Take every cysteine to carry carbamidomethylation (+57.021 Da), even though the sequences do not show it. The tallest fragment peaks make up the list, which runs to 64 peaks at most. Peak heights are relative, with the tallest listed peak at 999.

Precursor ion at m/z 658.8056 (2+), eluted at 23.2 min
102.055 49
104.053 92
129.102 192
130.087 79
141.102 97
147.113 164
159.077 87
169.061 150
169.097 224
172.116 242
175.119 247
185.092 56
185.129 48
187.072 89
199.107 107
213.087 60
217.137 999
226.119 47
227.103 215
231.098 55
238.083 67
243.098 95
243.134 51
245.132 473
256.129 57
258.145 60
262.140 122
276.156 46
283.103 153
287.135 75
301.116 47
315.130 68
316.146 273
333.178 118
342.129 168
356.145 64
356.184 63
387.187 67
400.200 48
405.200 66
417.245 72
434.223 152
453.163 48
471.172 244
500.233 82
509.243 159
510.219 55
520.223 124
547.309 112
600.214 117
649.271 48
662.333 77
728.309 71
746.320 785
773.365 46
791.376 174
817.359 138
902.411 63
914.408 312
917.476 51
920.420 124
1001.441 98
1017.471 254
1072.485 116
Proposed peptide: MLASPAPEDEEK (confidence 99%)
Explained intensity: 61%
Bond coverage: 10 of 11
Measured neutral mass: 1315.597 Da
Order not shown by the fragments: M1-L2
Peaks accounted for: 147.113 -> y1 | 276.156 -> y2 | 405.200 -> y3 | 520.223 -> y4 | 649.271 -> y5 | 746.320 -> y6 | 817.359 -> y7 | 914.408 -> y8 | 1001.441 -> y9 | 1072.485 -> y10 | 245.132 -> b2 | 129.102 -> y1-H2O | 130.087 -> y1-NH3 | 258.145 -> y2-H2O | 387.187 -> y3-H2O | 728.309 -> y6-H2O | 217.137 -> a2 | 141.102 -> PA-CO internal | 159.077 -> AS internal | 169.097 -> PA internal | 185.092 -> SP internal | 185.129 -> LA internal | 199.107 -> PE-CO internal | 227.103 -> PE internal | 256.129 -> ASP internal | 342.129 -> PED internal | 471.172 -> PEDE internal | 510.219 -> PAPED internal | 600.214 -> PEDEE internal | 102.055 -> imm. E | 104.053 -> imm. M
Likely co-fragmented peptide: EGNPEEDLTADK/2 at m/z 659.29, with 187.072 -> b2 | 262.140 -> y2 | 301.116 -> b3 | 333.178 -> y3 | 434.223 -> y4 | 547.309 -> y5 | 662.333 -> y6 | 791.376 -> y7 | 920.420 -> y8 | 1017.471 -> y9

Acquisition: Conditions of this sample: run type: standard. Acquired with HCD fragmentation. Origin: chemical peptide synthesis.